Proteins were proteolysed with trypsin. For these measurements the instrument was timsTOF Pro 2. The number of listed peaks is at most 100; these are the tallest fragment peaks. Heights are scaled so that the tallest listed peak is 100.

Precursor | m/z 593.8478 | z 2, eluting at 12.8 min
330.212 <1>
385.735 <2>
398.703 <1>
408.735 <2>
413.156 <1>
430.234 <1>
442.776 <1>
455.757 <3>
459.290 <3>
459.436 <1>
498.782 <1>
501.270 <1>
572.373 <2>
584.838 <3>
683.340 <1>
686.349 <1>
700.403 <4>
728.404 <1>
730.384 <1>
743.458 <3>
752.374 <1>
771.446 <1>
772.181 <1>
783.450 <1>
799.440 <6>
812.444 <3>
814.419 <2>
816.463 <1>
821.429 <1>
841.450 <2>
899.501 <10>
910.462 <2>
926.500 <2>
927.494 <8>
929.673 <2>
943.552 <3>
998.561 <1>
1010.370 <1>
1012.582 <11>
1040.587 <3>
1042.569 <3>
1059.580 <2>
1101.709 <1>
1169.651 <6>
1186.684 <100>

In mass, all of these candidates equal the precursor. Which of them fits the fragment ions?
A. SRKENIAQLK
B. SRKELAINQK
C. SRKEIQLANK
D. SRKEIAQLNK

A fits best.

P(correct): 0.99
Peaks accounted for:
prec: 1186.684
a9: 1012.582
a8: 899.501
b8: 927.494
b7: 799.440
a6: 700.403
b9: 1040.587
prec-H2O++: 584.838
y4: 459.290
y8: 943.552
y5: 572.373
b8-NH3: 910.462
a7: 771.446
b4: 501.270
b6: 728.404